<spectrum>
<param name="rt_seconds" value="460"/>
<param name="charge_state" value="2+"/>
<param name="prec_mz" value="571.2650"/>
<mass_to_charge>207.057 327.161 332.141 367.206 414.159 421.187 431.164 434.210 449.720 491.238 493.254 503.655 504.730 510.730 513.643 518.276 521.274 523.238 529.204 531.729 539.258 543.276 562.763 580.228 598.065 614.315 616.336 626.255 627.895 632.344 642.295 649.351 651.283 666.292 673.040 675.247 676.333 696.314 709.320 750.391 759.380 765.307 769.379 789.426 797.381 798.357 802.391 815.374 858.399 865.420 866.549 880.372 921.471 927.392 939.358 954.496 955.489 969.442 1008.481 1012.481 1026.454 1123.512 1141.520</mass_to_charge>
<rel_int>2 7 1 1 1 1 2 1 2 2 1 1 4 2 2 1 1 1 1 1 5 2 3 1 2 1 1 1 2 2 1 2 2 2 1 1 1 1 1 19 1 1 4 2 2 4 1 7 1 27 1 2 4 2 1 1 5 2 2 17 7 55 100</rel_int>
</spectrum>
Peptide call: EFDGKTHPGGP, probability 0.99
Elemental formula: C50H72N14O17
Calculated mass: 1140.5200 Da
Precursor mass error: -4.0 ppm
Intensity explained: 60%
Cleavages seen: 6 of 10
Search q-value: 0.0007
Peptide ends: one end was not made by the enzyme
Residues the ladder does not order: G4-H7, P8-G9
Assigned peaks: 327.161 [y4], 750.391 [y8], 865.420 [y9], 1012.481 [y10], 815.374 [b7], 969.442 [b9], 1026.454 [b10], 676.333 [y7-NH3], 431.164 [b4-H2O], 798.357 [b7-NH3], 504.730 [b10-H2O(2+)], 562.763 [parent-NH3(2+)], 1141.520 [parent], 367.206 [int KTH]

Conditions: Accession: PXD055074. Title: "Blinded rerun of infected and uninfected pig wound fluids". The sample was sourced from Sus scrofa domesticus. Conditions of this sample: material: wound fluid from dressing; time: 24 hours post infection (day 1); extract: endogenous peptides (30 kDa filtrate). Peptides were produced with trypsin as the protease. The peptides were measured on timsTOF HT.